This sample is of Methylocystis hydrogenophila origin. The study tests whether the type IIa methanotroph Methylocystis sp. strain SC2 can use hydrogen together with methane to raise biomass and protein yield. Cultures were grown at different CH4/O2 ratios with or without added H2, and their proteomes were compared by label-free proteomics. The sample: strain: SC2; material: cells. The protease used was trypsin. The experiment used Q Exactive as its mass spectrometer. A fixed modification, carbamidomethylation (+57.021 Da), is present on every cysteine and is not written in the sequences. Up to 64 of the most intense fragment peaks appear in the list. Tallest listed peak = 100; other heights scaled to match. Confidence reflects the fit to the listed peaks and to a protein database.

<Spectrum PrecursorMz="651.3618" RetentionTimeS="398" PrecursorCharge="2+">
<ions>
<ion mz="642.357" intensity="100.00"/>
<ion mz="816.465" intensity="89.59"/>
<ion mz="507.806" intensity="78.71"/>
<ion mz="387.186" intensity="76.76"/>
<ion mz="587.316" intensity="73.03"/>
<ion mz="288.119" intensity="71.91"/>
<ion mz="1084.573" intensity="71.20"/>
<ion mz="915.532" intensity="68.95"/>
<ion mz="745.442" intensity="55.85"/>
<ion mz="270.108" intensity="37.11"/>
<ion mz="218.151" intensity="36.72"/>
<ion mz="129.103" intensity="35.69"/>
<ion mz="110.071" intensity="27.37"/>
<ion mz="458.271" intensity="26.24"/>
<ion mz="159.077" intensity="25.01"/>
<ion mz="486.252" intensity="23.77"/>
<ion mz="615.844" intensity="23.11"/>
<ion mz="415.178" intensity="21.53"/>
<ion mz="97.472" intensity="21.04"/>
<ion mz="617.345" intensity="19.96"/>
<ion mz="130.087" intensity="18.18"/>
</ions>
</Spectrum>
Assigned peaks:
642.357  parent-H2O^2+
816.465  y7
507.806  y9^2+
387.186  b4
288.119  b3
1084.573  b10
915.532  y8
745.442  y6
270.108  b3-H2O
218.151  y2
129.103  y1-H2O
458.271  y8^2+
159.077  b2
486.252  b5
615.844  y11^2+
617.345  y5
130.087  y1-NH3
Ranking:
1. ASEVVAKRNEAK (confidence 0.99)
Modifications: none | Molecular formula: C54H96N18O19 | Calculated mass: 1300.7099 Da | Error: -0.7 ppm | Explained intensity: 86% | Cleavages seen: 8 of 11 | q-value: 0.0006